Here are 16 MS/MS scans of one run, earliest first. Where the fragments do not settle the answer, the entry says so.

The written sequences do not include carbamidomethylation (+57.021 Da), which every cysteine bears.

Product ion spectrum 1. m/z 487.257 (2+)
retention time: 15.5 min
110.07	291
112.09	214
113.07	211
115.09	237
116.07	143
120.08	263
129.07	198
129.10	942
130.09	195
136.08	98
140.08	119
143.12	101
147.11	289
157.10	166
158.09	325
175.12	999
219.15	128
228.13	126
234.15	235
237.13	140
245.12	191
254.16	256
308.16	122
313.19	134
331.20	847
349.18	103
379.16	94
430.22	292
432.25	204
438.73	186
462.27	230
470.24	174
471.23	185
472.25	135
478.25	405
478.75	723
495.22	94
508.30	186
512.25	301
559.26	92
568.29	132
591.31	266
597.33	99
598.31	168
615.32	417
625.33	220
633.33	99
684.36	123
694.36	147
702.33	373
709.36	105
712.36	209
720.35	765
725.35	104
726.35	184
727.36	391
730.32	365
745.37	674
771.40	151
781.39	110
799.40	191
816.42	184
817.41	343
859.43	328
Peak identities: y1 175.12; y3 349.18; y4 462.27; y5 591.31; y6 720.35; y7(2+) 438.73; b2 254.16; b4 512.25; b5 625.33; b6 712.36; b7 799.40; y1-17 158.09; y2-17 245.12; y6-18 702.33; y7-17 859.43; y7-17(2+) 430.22; b2-17 237.13; b4-17 495.22; b6-18 694.36; b7-18 781.39; a5 597.33; a7 771.40; precursor-18(2+) 478.25; precursor-17(2+) 478.75; R-17 immonium 112.09
Best candidate: PREELSSR
Est. probability: 0.99
Monoisotopic mass: 972.4989 Da
Backbone bonds with an ion: 7 of 7
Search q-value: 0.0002
Cleavage: one end was not made by the enzyme

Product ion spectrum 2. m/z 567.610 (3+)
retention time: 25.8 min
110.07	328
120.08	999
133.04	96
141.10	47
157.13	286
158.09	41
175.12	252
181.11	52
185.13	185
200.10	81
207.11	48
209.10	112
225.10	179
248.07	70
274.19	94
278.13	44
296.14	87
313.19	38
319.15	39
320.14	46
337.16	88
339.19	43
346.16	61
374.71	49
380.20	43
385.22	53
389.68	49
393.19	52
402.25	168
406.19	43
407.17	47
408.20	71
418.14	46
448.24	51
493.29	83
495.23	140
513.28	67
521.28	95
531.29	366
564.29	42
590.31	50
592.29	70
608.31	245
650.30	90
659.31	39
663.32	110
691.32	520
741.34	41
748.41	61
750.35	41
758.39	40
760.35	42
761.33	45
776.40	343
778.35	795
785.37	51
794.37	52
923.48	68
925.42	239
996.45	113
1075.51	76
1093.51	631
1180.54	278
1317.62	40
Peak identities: y1 175.12; y2 274.19; y3 402.25; y4 531.29; y5 691.32; y5(2+) 346.16; y6 778.35; y6(2+) 389.68; y7 925.42; y8 996.45; y9 1093.51; y10 1180.54; y11(2+) 659.31; y14(2+) 794.37; b2 185.13; b3 313.19; b5 521.28; b6 608.31; b8 776.40; b9 923.48; b12(2+) 650.30; y1-17 158.09; y3-17 385.22; y4-18 513.28; y5-18(2+) 337.16; y6-18 760.35; y9-18 1075.51; y14-18(2+) 785.37; b6-18 590.31; b8-18 758.39; a2 157.13; a5 493.29; a8 748.41; int(AH-28) 181.11; int(AQ) 200.10; int(AH) 209.10; int(HS) 225.10; int(SC) 248.07; int(AHS-18) 278.13; int(AHS) 296.14; int(AHSP) 393.19; int(AQAH) 408.20; int(CEQ) 418.14; H immonium 110.07; F immonium 120.08; C(cam) immonium 133.04
Best candidate: IAQAHSPAFSCEQVR
Est. probability: 0.99
Monoisotopic mass: 1699.8100 Da
Backbone bonds with an ion: 14 of 14
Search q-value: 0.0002
Organism: Homo sapiens
Cleavage: one end was not made by the enzyme

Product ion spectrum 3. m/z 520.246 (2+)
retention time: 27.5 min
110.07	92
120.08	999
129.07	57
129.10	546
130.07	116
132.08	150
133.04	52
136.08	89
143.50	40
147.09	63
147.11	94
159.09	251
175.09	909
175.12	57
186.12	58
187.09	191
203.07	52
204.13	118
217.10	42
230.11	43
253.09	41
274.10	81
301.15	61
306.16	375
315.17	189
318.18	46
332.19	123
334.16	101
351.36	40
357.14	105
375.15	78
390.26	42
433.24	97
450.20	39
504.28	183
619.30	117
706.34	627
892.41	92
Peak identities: y1 147.11; y2 204.13; y3 332.19; y4 433.24; y5 504.28; y6 619.30; y7 706.34; y8 892.41; b2 334.16; y1-18 129.10; y2-18 186.12; y3-17 315.17; y6-18(2+) 301.15; a2 306.16; int(SD) 203.07; int(TQ) 230.11; int(SDA) 274.10; int(SDAT) 375.15; F immonium 120.08; W immonium 159.09
Best candidate: FWSDATQGK
Est. probability: 0.99
Monoisotopic mass: 1038.4771 Da
Backbone bonds with an ion: 8 of 8
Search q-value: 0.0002
Organism: Homo sapiens
Cleavage: one end was not made by the enzyme

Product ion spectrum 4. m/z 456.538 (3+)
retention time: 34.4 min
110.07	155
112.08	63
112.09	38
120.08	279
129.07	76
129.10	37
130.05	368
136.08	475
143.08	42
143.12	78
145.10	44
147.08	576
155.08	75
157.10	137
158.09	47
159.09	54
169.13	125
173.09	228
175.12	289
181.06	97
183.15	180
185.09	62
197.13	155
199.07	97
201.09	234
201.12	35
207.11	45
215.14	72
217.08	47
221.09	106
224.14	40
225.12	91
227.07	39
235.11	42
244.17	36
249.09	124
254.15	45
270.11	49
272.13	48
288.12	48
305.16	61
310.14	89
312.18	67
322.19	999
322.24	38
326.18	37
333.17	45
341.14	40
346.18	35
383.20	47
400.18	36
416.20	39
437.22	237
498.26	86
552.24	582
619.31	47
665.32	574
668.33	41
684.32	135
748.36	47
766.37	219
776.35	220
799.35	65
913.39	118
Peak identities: y1 175.12; y2 312.18; y3 498.26; y5 684.32; y6 799.35; y6(2+) 400.18; y7 913.39; y1-17 158.09; b2-18 227.07; a2 217.08; H immonium 110.07; R-17 immonium 112.09; W immonium 159.09
Best candidate: EDPINDGEWHR
Est. probability: 0.85
Runners-up: something else - 0.15
Monoisotopic mass: 1366.5902 Da
Backbone bonds with an ion: 6 of 10
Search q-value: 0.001
Organism: Homo sapiens
Cleavage: one end was not made by the enzyme

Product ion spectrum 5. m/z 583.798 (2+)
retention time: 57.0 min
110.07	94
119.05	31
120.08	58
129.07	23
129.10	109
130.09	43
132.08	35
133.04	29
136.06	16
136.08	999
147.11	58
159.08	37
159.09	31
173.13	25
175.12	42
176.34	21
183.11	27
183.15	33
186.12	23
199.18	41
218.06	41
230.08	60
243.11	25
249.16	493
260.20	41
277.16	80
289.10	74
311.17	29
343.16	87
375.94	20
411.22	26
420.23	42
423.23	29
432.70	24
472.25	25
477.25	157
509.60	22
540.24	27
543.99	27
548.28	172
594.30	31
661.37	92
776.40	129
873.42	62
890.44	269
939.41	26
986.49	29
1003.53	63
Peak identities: y1 147.11; y2 260.20; y3 420.23; y4 477.25; y5 548.28; y6 661.37; y7 776.40; y8 890.44; y9 1003.53; b2 277.16; y1-18 129.10; y1-17 130.09; y8-17 873.42; y9-17 986.49; a2 249.16; int(AG) 129.07; int(GC) 218.06; int(ND) 230.08; int(AGC) 289.10; int(LND) 343.16; C(cam) immonium 133.04; Y immonium 136.08
Best candidate: YLNDLAGCIK
Est. probability: 0.99
Monoisotopic mass: 1165.5801 Da
Backbone bonds with an ion: 9 of 9
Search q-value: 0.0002
Organism: Homo sapiens
Cleavage: one end was not made by the enzyme

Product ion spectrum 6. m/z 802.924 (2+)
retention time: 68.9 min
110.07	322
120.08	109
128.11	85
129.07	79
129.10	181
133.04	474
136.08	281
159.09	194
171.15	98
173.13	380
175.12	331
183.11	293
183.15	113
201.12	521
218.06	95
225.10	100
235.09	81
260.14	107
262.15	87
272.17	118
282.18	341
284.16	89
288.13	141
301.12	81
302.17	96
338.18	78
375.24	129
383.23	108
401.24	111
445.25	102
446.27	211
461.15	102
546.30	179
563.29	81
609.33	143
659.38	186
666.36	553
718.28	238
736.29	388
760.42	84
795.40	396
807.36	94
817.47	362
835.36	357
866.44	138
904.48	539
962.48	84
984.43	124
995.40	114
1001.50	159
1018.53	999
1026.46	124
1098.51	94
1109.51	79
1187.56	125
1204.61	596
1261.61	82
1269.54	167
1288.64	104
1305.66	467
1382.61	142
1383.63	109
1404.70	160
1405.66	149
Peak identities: y1 175.12; y4 445.25; y5 546.30; y6 659.38; y7 760.42; y9 904.48; y10 1018.53; y11 1204.61; y12 1305.66; b2 201.12; b4 401.24; y10-17 1001.50; y11-17 1187.56; y12-17 1288.64; b2-18 183.11; b3-18 282.18; b4-18 383.23; a2 173.13; int(TW-28) 260.14; int(TVT-18) 284.16; int(TW) 288.13; int(TVT) 302.17; W immonium 159.09
Best candidate: VTVTWNSGTLTNGVR
Est. probability: 0.99
Monoisotopic mass: 1603.8318 Da
Backbone bonds with an ion: 10 of 14
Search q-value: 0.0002
Cleavage: one end was not made by the enzyme

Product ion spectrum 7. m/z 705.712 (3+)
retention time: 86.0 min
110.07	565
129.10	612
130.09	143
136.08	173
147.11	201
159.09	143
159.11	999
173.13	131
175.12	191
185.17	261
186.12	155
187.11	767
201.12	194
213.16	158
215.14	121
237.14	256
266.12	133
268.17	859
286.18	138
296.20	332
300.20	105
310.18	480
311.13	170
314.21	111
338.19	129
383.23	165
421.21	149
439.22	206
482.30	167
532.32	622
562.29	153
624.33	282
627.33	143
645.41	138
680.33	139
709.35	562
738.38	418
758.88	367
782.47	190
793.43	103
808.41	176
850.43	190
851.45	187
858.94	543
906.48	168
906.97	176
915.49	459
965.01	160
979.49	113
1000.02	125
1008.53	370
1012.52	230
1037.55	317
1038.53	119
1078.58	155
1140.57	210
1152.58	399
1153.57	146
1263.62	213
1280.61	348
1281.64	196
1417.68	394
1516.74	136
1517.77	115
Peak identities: y1 147.11; y2 310.18; y3 439.22; y5 624.33; y6 738.38; y7 851.45; y8 1037.55; y9 1152.58; y10 1280.61; y11 1417.68; y11(2+) 709.35; y12 1516.74; y12(2+) 758.88; y13(2+) 808.41; y14(2+) 858.94; y15(2+) 915.49; y16(2+) 965.01; y17(2+) 1008.53; b2 187.11; b3 286.18; b10 1078.58; y1-18 129.10; y1-17 130.09; y3-18 421.21; y10-17 1263.62; y14-17(2+) 850.43; y15-18(2+) 906.48; y15-17(2+) 906.97; y17-17(2+) 1000.02; b3-18 268.17; b5-18 482.30; a2 159.11; int(TV-28) 173.13; int(VL-28) 185.17; int(GK) 186.12; int(TV) 201.12; int(VL) 213.16; int(LT) 215.14; int(VH) 237.14; int(HQ) 266.12; int(VLT-18) 296.20; int(VLT) 314.21; H immonium 110.07; Y immonium 136.08; W immonium 159.09
Best candidate: VSVLTVVHQDWLNGKEYK
Est. probability: 0.99
Monoisotopic mass: 2114.1160 Da
Backbone bonds with an ion: 16 of 17
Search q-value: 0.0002
Organism: Homo sapiens
Cleavage: one end was not made by the enzyme

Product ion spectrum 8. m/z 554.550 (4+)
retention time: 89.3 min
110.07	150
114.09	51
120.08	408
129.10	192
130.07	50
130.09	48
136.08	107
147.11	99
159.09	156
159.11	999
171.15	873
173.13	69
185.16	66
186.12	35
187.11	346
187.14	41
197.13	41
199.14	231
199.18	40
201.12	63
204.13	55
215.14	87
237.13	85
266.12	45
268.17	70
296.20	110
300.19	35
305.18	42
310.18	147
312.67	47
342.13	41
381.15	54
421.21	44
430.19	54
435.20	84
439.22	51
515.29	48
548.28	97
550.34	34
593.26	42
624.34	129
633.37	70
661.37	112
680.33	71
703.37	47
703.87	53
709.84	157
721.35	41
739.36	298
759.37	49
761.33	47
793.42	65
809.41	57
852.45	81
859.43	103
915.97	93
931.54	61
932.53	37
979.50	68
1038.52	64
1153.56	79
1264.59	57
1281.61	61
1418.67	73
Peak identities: y1 147.11; y2 310.18; y3 439.22; y5 624.34; y5(2+) 312.67; y6 739.36; y7 852.45; y8 1038.52; y9 1153.56; y10 1281.61; y11 1418.67; y11(2+) 709.84; y12(2+) 759.37; y14(2+) 859.43; y15(2+) 915.97; b2 199.14; y1-18 129.10; y1-17 130.09; y3-18 421.21; y6-18 721.35; y10-17 1264.59; b3-18 268.17; a2 171.15; int(VS-28) 159.11; int(TV-28) 173.13; int(GK) 186.12; int(VS) 187.11; int(LT-28) 187.14; int(LT-18) 197.13; int(TV) 201.12; int(LT) 215.14; int(VH) 237.13; int(HQ) 266.12; int(SVL) 300.19; int(HQD) 381.15; int(N[Deamidated]GKE) 430.19; H immonium 110.07; Y immonium 136.08; W immonium 159.09
Best candidate: VVSVLTVVHQDWLN[Deamidated]GKEYK
Est. probability: 0.99
Monoisotopic mass: 2214.1685 Da
Backbone bonds with an ion: 14 of 18
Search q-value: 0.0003
Organism: Homo sapiens

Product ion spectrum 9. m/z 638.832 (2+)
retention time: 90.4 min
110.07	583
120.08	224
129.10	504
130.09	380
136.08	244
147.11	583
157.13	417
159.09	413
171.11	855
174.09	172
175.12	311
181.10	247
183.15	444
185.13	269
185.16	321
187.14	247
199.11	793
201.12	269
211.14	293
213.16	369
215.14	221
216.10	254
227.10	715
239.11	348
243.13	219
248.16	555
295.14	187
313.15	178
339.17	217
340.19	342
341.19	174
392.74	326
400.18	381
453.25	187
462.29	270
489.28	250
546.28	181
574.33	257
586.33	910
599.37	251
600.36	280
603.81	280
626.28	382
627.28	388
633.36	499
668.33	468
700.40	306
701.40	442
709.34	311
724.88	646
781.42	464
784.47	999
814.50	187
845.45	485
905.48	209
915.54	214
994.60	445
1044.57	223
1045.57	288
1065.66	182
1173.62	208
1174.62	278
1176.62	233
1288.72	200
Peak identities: y1 147.11; y5 633.36; b2 185.13; y1-18 129.10; y1-17 130.09; a2 157.13; F immonium 120.08; W immonium 159.09
Best candidate: LAEGSWPLEFK
Est. probability: 0.55
Runners-up: something else - 0.45

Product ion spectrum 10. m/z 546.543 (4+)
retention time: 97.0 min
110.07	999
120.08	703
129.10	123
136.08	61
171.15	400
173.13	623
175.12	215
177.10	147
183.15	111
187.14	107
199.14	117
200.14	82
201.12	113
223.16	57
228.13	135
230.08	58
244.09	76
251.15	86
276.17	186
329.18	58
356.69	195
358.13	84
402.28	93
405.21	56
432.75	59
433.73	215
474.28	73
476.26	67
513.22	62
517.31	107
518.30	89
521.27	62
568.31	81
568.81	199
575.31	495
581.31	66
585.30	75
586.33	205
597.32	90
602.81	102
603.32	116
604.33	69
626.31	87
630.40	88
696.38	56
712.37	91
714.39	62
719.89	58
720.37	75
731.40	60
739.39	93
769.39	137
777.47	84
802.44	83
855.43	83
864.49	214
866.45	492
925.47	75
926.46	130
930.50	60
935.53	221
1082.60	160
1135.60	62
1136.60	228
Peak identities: y1 175.12; y2 276.17; y3 405.21; y4 518.30; y5 575.31; y6 712.37; y6(2+) 356.69; y7 769.39; y8 866.45; y8(2+) 433.73; b4 513.22; b5 626.31; b6 739.39; b10(2+) 602.81; int(LN-28) 200.14; int(HL-28) 223.16; int(LN) 228.13; int(HL) 251.15; int(TLN) 329.18; H immonium 110.07; F immonium 120.08
Best candidate: [Carbamyl]-GFQHLLHTLNLPGHGLETR
Est. probability: 0.75
Runners-up: something else - 0.25

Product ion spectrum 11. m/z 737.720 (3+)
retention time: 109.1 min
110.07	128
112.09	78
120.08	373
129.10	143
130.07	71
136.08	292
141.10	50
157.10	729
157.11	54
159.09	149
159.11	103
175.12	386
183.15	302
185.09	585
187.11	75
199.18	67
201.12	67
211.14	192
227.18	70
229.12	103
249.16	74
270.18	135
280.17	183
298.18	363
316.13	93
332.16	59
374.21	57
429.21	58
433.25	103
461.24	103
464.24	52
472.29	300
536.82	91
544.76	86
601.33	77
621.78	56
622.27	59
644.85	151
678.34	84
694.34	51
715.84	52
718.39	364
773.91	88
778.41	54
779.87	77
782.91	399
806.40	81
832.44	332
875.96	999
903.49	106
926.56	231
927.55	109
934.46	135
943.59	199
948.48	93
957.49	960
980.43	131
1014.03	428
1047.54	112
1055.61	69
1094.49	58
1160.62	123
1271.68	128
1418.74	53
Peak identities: y1 175.12; y8(2+) 472.29; y9(2+) 536.82; y10(2+) 601.33; y11(2+) 644.85; y12(2+) 718.39; y13(2+) 782.91; y14(2+) 832.44; y15(2+) 875.96; y16(2+) 957.49; y17(2+) 1014.03; b2 185.09; b3 298.18; b4 461.24; y8-17 926.56; y11-17 1271.68; y12-17 1418.74; y13-18(2+) 773.91; y16-18(2+) 948.48; b3-18 280.17; a2 157.10; a3 270.18; a4 433.25; int(SV-28) 159.11; int(PL-28) 183.15; int(SV) 187.11; int(VE-28) 201.12; int(PL) 211.14; int(VE) 229.12; int(PLY) 374.21; R-17 immonium 112.09; F immonium 120.08; Y immonium 136.08
Best candidate: SPLYSVEFSEEPFGVIVRR
Est. probability: 0.99
Monoisotopic mass: 2210.1372 Da
Backbone bonds with an ion: 11 of 18
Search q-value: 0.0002
Organism: Homo sapiens
Cleavage: one end was not made by the enzyme

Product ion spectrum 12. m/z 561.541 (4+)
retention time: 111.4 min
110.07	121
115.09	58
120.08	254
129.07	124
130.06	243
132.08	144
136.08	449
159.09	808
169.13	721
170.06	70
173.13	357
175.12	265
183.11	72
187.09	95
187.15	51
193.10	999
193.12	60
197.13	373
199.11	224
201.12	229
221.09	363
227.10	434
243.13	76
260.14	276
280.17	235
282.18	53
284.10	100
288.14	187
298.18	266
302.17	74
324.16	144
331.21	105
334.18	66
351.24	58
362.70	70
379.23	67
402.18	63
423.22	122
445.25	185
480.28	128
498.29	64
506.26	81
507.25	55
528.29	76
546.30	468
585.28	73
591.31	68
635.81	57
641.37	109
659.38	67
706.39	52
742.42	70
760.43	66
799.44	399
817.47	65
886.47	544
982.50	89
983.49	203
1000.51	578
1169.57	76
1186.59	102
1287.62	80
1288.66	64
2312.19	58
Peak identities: y1 175.12; y3 331.21; y4 445.25; y5 546.30; y6 659.38; y7 742.42; y8 799.44; y9 886.47; y10 1000.51; y11 1186.59; y12 1287.62; b2 221.09; b3 334.18; y5-18 528.29; y6-18 641.37; y7-18(2+) 362.70; y10-18 982.50; y10-17 983.49; y11-17 1169.57; y11-17(2+) 585.28; y12-17(2+) 635.81; a2 193.10; int(PV-28) 169.13; int(VT-28) 173.13; int(VT-18) 183.11; int(PV) 197.13; int(PE-28) 199.11; int(VT) 201.12; int(PE) 227.10; int(TW-28) 260.14; int(PVT-18) 280.17; int(TW) 288.14; int(PVT) 298.18; int(TVT) 302.17; int(PEP) 324.16; int(TWN) 402.18; int(PEPV) 423.22; int(PVTVT) 498.29; Y immonium 136.08; W immonium 159.09
Best candidate: GYLPEPVTVTWNSGT[Dehydrated]LTNGVR
Est. probability: 0.80
Runners-up: something else - 0.20

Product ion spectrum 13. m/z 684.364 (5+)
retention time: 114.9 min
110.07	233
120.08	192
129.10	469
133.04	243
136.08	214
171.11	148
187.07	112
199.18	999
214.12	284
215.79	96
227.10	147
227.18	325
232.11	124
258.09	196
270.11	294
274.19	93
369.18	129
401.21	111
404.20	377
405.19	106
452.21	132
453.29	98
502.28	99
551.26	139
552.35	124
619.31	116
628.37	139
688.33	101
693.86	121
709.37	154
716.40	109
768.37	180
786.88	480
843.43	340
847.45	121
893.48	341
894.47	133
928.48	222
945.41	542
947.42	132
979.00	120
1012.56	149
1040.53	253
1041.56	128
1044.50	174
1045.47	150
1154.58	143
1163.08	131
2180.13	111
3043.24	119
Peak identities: y3 404.20; y4 551.26; y5 688.33; y7 945.41; y11(2+) 693.86; y13(2+) 786.88; y14(2+) 843.43; y16(2+) 928.48; y17(2+) 979.00; y21(2+) 1163.08; b2 227.18; y1-18 129.10; y21-17(2+) 1154.58; a2 199.18; int(AV) 171.11; int(EG) 187.07; int(EP) 227.10; int(PC) 258.09; int(PGN[Deamidated]) 270.11; int(VPGN[Deamidated]) 369.18; int(LGET) 401.21; int(PNLK) 453.29; int(PNLKV) 552.35; H immonium 110.07; F immonium 120.08; C(cam) immonium 133.04
Best candidate: IIEGEPNLKVPGN[Deamidated]VTAVLGETLKVPCHFPCK
Est. probability: 0.80
Runners-up: IIEGEPN[Deamidated]LKVPGNVTAVLGETLKVPCHFPCK - 0.10
Organism: Homo sapiens

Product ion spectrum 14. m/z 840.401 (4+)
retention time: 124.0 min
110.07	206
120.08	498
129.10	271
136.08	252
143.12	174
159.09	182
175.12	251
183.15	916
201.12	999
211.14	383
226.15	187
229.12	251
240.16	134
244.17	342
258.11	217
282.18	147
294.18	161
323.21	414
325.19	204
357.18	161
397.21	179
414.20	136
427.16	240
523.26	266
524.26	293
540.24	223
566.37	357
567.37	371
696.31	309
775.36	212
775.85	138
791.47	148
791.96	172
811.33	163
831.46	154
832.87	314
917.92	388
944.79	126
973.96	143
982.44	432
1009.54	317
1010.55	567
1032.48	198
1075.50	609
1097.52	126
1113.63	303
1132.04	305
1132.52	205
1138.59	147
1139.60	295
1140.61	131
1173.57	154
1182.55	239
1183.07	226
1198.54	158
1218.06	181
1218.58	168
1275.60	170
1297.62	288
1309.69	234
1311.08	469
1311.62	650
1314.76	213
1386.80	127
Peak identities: y1 175.12; y3 524.26; y5 696.31; y6 811.33; y9 1097.52; y10 1198.54; y11 1297.62; y13(2+) 775.36; y14(2+) 832.87; y16(2+) 917.92; y17(2+) 982.44; y19(2+) 1075.50; y20(2+) 1132.04; y21(2+) 1182.55; y22(2+) 1218.06; y23(2+) 1275.60; b2 229.12; b3 357.18; b4 414.20; b19(2+) 973.96; y9-18(2+) 540.24; y21-18(2+) 1173.57; a2 201.12; int(PI-28) 183.15; int(PI) 211.14; int(AN[Deamidated]A) 258.11; int(PIA) 282.18; int(NPI) 325.19; int(PIAN[Deamidated]) 397.21; H immonium 110.07; Y immonium 136.08; W immonium 159.09
Best candidate: DLQGNPIAN[Deamidated]ATISVEGIDHDVTSAKDGDYWR
Est. probability: 0.75
Runners-up: DLQGN[Deamidated]PIANATISVEGIDHDVTSAKDGDYWR - 0.10
Organism: Homo sapiens

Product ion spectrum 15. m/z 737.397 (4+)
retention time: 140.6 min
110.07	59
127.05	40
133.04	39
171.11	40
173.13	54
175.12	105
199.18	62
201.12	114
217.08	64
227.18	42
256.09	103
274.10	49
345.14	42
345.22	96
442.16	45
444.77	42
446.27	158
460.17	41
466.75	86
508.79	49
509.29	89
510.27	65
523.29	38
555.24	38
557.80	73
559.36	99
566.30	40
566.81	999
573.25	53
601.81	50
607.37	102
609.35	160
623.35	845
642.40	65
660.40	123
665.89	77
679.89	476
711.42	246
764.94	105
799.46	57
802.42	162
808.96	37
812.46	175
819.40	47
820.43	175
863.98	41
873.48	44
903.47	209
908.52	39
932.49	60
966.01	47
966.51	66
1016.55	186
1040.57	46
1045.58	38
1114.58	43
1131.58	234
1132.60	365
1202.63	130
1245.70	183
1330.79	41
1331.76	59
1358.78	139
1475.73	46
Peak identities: y1 175.12; y3 345.22; y4 446.27; y5 559.36; y6 660.40; y7 820.43; y10 1131.58; y10(2+) 566.30; y11 1202.63; y11(2+) 601.81; y14 1475.73; b2 201.12; b5 607.37; b8(2+) 444.77; b9(2+) 509.29; b10 1132.60; b10(2+) 566.81; b11 1245.70; b11(2+) 623.35; b12 1358.78; b12(2+) 679.89; b14(2+) 764.94; y6-18 642.40; y7-18 802.42; y8-18 903.47; y9-18 1016.55; y9-18(2+) 508.79; b10-18(2+) 557.80; b15-18(2+) 799.46; b16-18(2+) 863.98; a2 173.13; a12 1330.79; int(LG) 171.11; int(LL-28) 199.18; int(SE) 217.08; int(LL) 227.18; int(GSE-18) 256.09; int(GSE) 274.10; int(GSEA) 345.14; H immonium 110.07; C(cam) immonium 133.04
Best candidate: LSLHRPALEDLLLGSEAN[Ammonia-loss]LTCTLTGLR
Est. probability: 0.75
Runners-up: something else - 0.25

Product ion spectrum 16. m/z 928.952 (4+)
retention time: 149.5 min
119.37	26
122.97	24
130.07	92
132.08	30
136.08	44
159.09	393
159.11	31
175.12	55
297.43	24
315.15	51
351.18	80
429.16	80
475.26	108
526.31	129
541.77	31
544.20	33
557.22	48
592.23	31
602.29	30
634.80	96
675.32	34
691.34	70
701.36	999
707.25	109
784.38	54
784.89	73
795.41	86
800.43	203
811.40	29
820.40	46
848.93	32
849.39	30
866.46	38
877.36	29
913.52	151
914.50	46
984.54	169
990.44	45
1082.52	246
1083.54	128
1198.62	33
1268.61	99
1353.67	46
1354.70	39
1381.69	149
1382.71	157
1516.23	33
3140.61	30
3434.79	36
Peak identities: y1 175.12; y4 475.26; y6 701.36; y6(2+) 351.18; y7 800.43; y8 913.52; y9 984.54; b4 526.31; b7 795.41; b8 866.46; b10 1082.52; b10(2+) 541.77; b11 1268.61; b11(2+) 634.80; b12 1381.69; b12(2+) 691.34; b13(2+) 784.38; b14-17(2+) 811.40; int(WAG) 315.15; int(DPDT) 429.16; int(PGN[Deamidated]ATD) 557.22; int(PDTDY) 592.23; int(PDTDYD) 707.25; Y immonium 136.08; W immonium 159.09; b13(2+) M+1 784.89
Best candidate: RQQLPGN[Deamidated]ATDWIWAGLDPDTDYDVALVPESNVR
Est. probability: 0.85
Runners-up: something else - 0.15
Monoisotopic mass: 3711.7805 Da
Backbone bonds with an ion: 13 of 32
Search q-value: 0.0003
Organism: Homo sapiens

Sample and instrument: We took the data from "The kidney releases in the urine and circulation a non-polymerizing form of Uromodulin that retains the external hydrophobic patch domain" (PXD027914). Taxon: Homo sapiens. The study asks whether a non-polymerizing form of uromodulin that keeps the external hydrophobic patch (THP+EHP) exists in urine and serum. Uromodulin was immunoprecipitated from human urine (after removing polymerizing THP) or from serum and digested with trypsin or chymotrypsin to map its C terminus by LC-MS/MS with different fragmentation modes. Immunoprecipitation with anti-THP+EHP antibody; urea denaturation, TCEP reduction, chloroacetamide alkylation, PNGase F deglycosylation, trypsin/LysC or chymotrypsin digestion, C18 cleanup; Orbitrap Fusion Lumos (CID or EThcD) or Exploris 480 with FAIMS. The enzyme used for digestion was trypsin. The method of fragmentation was HCD.